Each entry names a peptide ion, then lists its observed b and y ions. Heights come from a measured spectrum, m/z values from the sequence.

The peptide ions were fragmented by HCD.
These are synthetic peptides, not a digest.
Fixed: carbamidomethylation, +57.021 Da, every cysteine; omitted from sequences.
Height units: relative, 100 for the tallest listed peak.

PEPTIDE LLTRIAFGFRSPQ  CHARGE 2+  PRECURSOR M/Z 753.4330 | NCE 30
```text
147.076 = 57 y1
227.175 = 20 b2
244.129 = 100 y2
328.223 = 5 b3
331.161 = 23 y3
484.324 = 34 b4
487.262 = 13 y4
588.356 = 87 b10²⁺
589.825 = 7 y10²⁺
631.872 = 65 b11²⁺
634.331 = 6 y5
640.349 = 17 y11²⁺
668.445 = 15 b6
680.398 = 24 b12²⁺
691.352 = 28 y6
815.514 = 15 b7
838.421 = 22 y7
872.535 = 7 b8
909.458 = 46 y8
1019.604 = 48 b9
1022.542 = 30 y9
1359.790 = 5 b12
```

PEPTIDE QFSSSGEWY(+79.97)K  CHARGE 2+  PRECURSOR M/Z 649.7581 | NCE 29
```text
147.113 = 24 y1
276.134 = 10 b2
390.142 = 53 y2
512.195 = 6 y8²⁺
576.222 = 46 y3
705.264 = 9 y4
762.286 = 77 y5
849.318 = 65 y6
936.350 = 43 y7
1023.382 = 100 y8
1170.450 = 9 y9
```

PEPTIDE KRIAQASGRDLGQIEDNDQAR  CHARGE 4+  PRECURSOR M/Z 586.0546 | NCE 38
```text
175.119 = 43 y1
246.156 = 13 y2
285.203 = 3 b2
374.215 = 23 y3
418.574 = 3 b12³⁺
461.260 = 4 b13³⁺
489.242 = 13 y4
542.305 = 15 b10²⁺
598.847 = 5 b11²⁺
603.284 = 36 y5
627.357 = 52 b12²⁺
691.387 = 100 b13²⁺
699.354 = 4 b19³⁺
718.311 = 52 y6
747.929 = 9 b14²⁺
837.396 = 7 y15²⁺
847.354 = 32 y7
872.914 = 4 y16²⁺
960.438 = 7 y8
```

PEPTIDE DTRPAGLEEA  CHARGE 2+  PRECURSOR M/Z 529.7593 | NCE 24
```text
217.082 = 3 b2
219.098 = 18 y2
348.140 = 7 y3
356.193 = 10 b7²⁺
373.183 = 16 b3
420.714 = 33 b8²⁺
541.273 = 8 b5
598.294 = 13 b6
686.336 = 8 y7
711.378 = 55 b7
840.421 = 100 b8
842.437 = 3 y8
969.464 = 12 b9
```

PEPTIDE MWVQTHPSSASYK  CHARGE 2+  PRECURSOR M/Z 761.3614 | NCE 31
```text
147.113 = 13 y1
310.176 = 10 y2
318.127 = 73 b2
397.208 = 9 y3
417.195 = 16 b3
438.714 = 4 y8²⁺
468.245 = 2 y4
489.238 = 1 y9²⁺
545.254 = 6 b4
553.267 = 7 y10²⁺
555.277 = 6 y5
602.801 = 31 y11²⁺
642.309 = 9 y6
646.302 = 5 b5
695.841 = 15 y12²⁺
739.362 = 100 y7
783.361 = 10 b6
876.421 = 29 y8
977.469 = 34 y9
1105.527 = 24 y10
1125.515 = 1 b10
1204.596 = 34 y11
1212.547 = 6 b11
1375.610 = 2 b12
1390.675 = 4 y12
```

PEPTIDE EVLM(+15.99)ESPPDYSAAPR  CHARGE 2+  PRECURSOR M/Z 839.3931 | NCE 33
```text
175.119 = 2 y1
229.118 = 12 b2
272.172 = 11 y2
342.202 = 7 b3
343.209 = 7 y3
414.246 = 3 y4
438.714 = 2 y8²⁺
487.241 = 24 y9²⁺
489.238 = 5 b4
501.278 = 6 y5
618.280 = 2 b5
664.341 = 20 y6
705.312 = 2 b6
779.368 = 4 y7
876.421 = 15 y8
973.474 = 100 y9
1060.506 = 38 y10
1189.548 = 25 y11
1336.584 = 5 y12
1449.668 = 1 y13
```

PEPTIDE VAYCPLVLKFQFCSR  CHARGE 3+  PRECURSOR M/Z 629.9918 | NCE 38
```text
171.113 = 38 b2
175.119 = 14 y1
262.151 = 8 y2
334.176 = 10 b3
422.182 = 10 y3
486.740 = 16 y7²⁺
494.207 = 2 b4
543.282 = 14 y8²⁺
569.250 = 24 y4
592.816 = 11 y9²⁺
649.358 = 9 y10²⁺
697.309 = 32 y5
697.884 = 27 y11²⁺
704.344 = 1 b6
777.900 = 7 y12²⁺
844.377 = 100 y6
972.472 = 67 y7
1085.556 = 73 y8
1184.625 = 32 y9
1297.708 = 10 y10
1394.761 = 29 y11
```

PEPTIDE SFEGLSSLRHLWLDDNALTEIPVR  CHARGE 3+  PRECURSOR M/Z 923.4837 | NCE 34
```text
175.119 = 69 y1
235.108 = 100 b2
364.150 = 14 b3
371.240 = 79 y3
421.172 = 29 b4
484.324 = 88 y4
534.256 = 8 b5
557.786 = 50 b10²⁺
613.367 = 31 y5
707.367 = 31 b12²⁺
714.414 = 100 y6
763.909 = 18 b13²⁺
827.499 = 84 y7
878.936 = 12 b15²⁺
898.536 = 40 y8
935.958 = 22 b16²⁺
974.524 = 11 y16²⁺
977.505 = 26 b9
1012.579 = 82 y9
1074.582 = 26 y18²⁺
1114.564 = 44 b10
1118.098 = 57 y19²⁺
1127.605 = 63 y10
1203.150 = 64 y21²⁺
1227.648 = 44 b11
1242.632 = 74 y11
1267.672 = 43 y22²⁺
1355.717 = 46 y12
1541.796 = 30 y13
```

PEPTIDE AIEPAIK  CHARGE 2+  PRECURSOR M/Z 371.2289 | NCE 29
```text
147.113 = 28 y1
185.128 = 39 b2
214.647 = 2 y4²⁺
260.197 = 33 y2
314.171 = 2 b3
331.234 = 20 y3
335.710 = 1 y6²⁺
411.224 = 9 b4
428.287 = 100 y4
557.329 = 52 y5
670.413 = 10 y6
```

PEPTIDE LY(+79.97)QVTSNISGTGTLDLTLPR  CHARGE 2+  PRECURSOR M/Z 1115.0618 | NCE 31
```text
175.119 = 11 y1
272.172 = 46 y2
357.121 = 30 b2
385.256 = 9 y3
485.180 = 88 b3
486.303 = 7 y4
584.248 = 21 b4
599.388 = 26 y5
685.296 = 7 b5
714.414 = 7 y6
985.568 = 29 y9
999.455 = 9 b8
1143.637 = 42 y11
1230.669 = 100 y12
1343.753 = 20 y13
1457.796 = 16 y14
1544.828 = 37 y15
1645.875 = 33 y16
```

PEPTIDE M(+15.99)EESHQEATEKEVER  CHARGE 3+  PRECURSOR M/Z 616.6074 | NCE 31
```text
175.119 = 54 y1
277.085 = 30 b2
330.687 = 35 y5²⁺
403.230 = 24 y3
406.128 = 19 b3
444.164 = 13 b7²⁺
445.733 = 12 y7²⁺
479.682 = 13 b8²⁺
481.251 = 14 y8²⁺
532.273 = 81 y4
545.772 = 14 y9²⁺
609.802 = 32 y10²⁺
660.367 = 54 y5
678.331 = 48 y11²⁺
721.847 = 100 y12²⁺
786.368 = 88 y13²⁺
789.410 = 41 y6
850.890 = 31 y14²⁺
887.320 = 11 b7
890.458 = 31 y7
961.495 = 26 y8
1090.537 = 23 y9
```

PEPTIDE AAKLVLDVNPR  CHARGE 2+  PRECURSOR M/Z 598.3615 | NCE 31
```text
143.081 = 4 b2
271.176 = 19 b3
272.172 = 8 y2
384.261 = 58 b4
386.215 = 8 y3
483.329 = 30 b5
485.283 = 28 y4
527.324 = 43 y9²⁺
562.843 = 8 y10²⁺
596.413 = 9 b6
600.310 = 28 y5
711.440 = 6 b7
713.394 = 75 y6
812.462 = 100 y7
925.547 = 64 y8
1053.641 = 4 y9
```

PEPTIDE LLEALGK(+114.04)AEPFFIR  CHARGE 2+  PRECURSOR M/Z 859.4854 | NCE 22
```text
175.119 = 21 y1
227.175 = 14 b2
288.203 = 14 y2
356.218 = 13 b3
427.255 = 42 b4
435.271 = 10 y3
540.339 = 37 b5
582.340 = 3 y4
589.819 = 6 y9²⁺
597.361 = 10 b6
646.362 = 12 y10²⁺
679.393 = 100 y5
681.880 = 27 y11²⁺
746.401 = 45 y12²⁺
802.943 = 28 y13²⁺
808.435 = 47 y6
839.499 = 50 b7
879.472 = 70 y7
910.536 = 32 b8
1039.578 = 67 b9
1121.610 = 20 y8
1178.632 = 86 y9
1283.699 = 6 b11
1291.716 = 21 y10
1362.753 = 11 y11
1430.768 = 8 b12
1491.795 = 6 y12
1543.852 = 16 b13
```

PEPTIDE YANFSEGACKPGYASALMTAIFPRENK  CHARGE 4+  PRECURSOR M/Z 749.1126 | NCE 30
```text
147.113 = 11 y1
235.108 = 86 b2
261.156 = 14 y2
349.151 = 83 b3
395.714 = 14 y6²⁺
452.256 = 11 y7²⁺
487.775 = 14 y8²⁺
496.219 = 14 b4
538.298 = 11 y9²⁺
603.819 = 17 y10²⁺
622.657 = 6 y17³⁺
643.352 = 91 y5
660.361 = 23 y11²⁺
695.879 = 9 y12²⁺
739.395 = 9 y13²⁺
742.378 = 9 y20³⁺
761.385 = 31 y21³⁺
790.421 = 100 y6
804.400 = 20 y22³⁺
833.410 = 43 y23³⁺
882.433 = 17 y24³⁺
894.406 = 3 b17²⁺
903.505 = 77 y7
920.448 = 20 y25³⁺
933.483 = 69 y17²⁺
974.542 = 57 y8
997.530 = 9 y18²⁺
1075.589 = 69 y9
1077.545 = 26 y19²⁺
1141.575 = 11 y21²⁺
1206.630 = 46 y10
1319.714 = 11 y11
```